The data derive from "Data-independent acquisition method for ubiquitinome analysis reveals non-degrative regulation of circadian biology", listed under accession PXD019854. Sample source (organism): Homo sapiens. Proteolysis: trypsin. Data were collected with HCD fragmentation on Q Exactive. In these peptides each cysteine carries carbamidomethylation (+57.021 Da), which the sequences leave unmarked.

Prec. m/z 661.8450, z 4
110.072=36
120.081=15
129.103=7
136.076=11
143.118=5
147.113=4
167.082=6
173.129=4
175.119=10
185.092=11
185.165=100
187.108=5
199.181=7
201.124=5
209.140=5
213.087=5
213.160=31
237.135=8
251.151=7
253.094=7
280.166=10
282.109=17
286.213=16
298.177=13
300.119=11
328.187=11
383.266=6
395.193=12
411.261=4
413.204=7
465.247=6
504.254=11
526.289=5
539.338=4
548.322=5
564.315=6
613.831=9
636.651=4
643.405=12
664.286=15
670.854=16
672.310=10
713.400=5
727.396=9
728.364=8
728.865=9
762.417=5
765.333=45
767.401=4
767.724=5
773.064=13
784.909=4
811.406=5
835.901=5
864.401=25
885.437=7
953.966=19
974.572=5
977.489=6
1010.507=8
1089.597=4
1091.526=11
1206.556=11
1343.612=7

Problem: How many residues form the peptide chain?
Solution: 24 residues long.

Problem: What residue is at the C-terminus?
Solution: Arginine, symbol R.

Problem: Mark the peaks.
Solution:
185.165 a2
765.333 y7
110.072 H immonium
213.160 b2
864.401 y8
953.966 y17 2+
282.109 int. DPS-H2O
664.286 y6
298.177 int. PSL
773.064 y21 3+
185.092 int. PS
504.254 y5
328.187 b3
1206.556 y11
1091.526 y10
300.119 int. DPS
175.119 y1
672.310 y12 2+
280.166 int. PSL-H2O
237.135 int. HV
1010.507 y18 2+
413.204 int. DPSL
1343.612 y12
885.437 y16 2+
253.094 int. HD
251.151 int. IH
977.489 y9
465.247 int. HVEV
167.082 int. PS-H2O
974.572 b9
201.124 int. SL
213.087 int. DP
811.406 y22 3+
835.901 y15 2+
209.140 int. HV-CO
548.322 int. PSLIH
173.129 int. SL-CO
411.261 int. PSLI

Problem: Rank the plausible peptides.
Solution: IVDPSLIHVEVVHDNLVTCGNSAR
Estimated confidence: 99%
Other candidates: none

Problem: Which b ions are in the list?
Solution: b2, b3 and b9.

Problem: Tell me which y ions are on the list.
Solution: y1, y5, y6, y7, y8, y9, y10, y11, y12, y15, y16, y17, y18, y21 and y22.

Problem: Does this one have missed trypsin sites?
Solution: None present.